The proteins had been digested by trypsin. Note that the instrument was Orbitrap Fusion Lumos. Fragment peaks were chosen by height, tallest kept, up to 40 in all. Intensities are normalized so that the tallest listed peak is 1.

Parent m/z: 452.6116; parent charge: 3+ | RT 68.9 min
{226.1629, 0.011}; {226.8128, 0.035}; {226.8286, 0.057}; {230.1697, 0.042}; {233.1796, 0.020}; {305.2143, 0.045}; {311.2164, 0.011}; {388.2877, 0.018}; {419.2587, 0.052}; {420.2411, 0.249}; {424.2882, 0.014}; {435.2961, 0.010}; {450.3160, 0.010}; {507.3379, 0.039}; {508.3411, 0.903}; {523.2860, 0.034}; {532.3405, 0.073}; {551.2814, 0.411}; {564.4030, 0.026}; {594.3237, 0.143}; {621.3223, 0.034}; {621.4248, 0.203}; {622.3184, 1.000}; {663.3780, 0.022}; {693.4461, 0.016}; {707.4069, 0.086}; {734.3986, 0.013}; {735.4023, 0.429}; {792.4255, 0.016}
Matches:
  (tmtpro)-DMALLGK(tmtpro), confident, 99%
Elemental formula: C48[13C]14H108N10[15N]4O16S | Calculated mass: 1354.8140 Da | Error: -0.7 ppm | Bond coverage: 6 of 6 | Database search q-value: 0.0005 | Precursor neutral mass: 1354.813 Da | Residues the ladder does not order: none
Fragment annotation:
{226.1629, 0.011} = y(1)^2; {226.8128, 0.035} = unknown; {226.8286, 0.057} = unknown; {230.1697, 0.042} = unknown; {233.1796, 0.020} = unknown; {305.2143, 0.045} = cleaved tag; {311.2164, 0.011} = y(3)^2; {388.2877, 0.018} = unknown; {419.2587, 0.052} = unknown; {420.2411, 0.249} = b(1); {424.2882, 0.014} = unknown; {435.2961, 0.010} = unknown; {450.3160, 0.010} = unknown; {507.3379, 0.039} = unknown; {508.3411, 0.903} = y(2); {523.2860, 0.034} = a(2); {532.3405, 0.073} = unknown; {551.2814, 0.411} = b(2); {564.4030, 0.026} = unknown; {594.3237, 0.143} = a(3); {621.3223, 0.034} = unknown; {621.4248, 0.203} = y(3); {622.3184, 1.000} = b(3); {663.3780, 0.022} = unknown; {693.4461, 0.016} = unknown; {707.4069, 0.086} = a(4); {734.3986, 0.013} = unknown; {735.4023, 0.429} = b(4); {792.4255, 0.016} = unknown